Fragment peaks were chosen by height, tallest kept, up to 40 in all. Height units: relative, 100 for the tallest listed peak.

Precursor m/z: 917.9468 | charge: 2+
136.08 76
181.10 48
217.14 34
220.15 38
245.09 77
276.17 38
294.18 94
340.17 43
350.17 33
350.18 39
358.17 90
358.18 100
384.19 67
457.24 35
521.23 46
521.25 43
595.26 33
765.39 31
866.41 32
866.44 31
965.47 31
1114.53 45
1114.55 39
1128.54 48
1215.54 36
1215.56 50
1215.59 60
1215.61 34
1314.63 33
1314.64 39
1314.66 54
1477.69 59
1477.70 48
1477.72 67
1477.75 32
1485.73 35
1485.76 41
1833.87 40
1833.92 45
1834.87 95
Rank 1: M[Oxidation]PIYVTGITNHQNPFS (highly likely, 90%)
Monoisotopic mass: 1833.8720 Da | Error: +3.9 ppm | Protein match: Nuclear pore membrane glycoprotein 210 (NUP210, Q8TEM1) | Location: 1185-1200 | Species: Homo sapiens | Neutral mass: 1833.879 Da
Interpreted peaks: 136.08 -> imm Y, 181.10 -> b2-CH4SO, 245.09 -> b2, 294.18 -> b3-CH4SO, 340.17 -> b3-H2O, 350.17 -> y3, 358.18 -> b3, 521.25 -> b4, 1114.53 -> y10, 1215.56 -> y11, 1314.64 -> y12, 1477.70 -> y13, 1485.73 -> b13, 1834.87 -> precursor

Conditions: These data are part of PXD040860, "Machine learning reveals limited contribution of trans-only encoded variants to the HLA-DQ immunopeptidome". In terms of species, the sample is from Homo sapiens. Sample conditions: run type: fraction series; strain: IHW09090; material: HLA-homozygous B lymphoblastoid cells; medium: RPMI with 15% fetal bovine serum and sodium pyruvate; extract: HLA-DQ-bound peptides (SPVL3 antibody affinity eluate); fraction: RP-HPLC fraction 23. Enzyme field: none; sample not digested. For these measurements the instrument was TripleTOF 5600.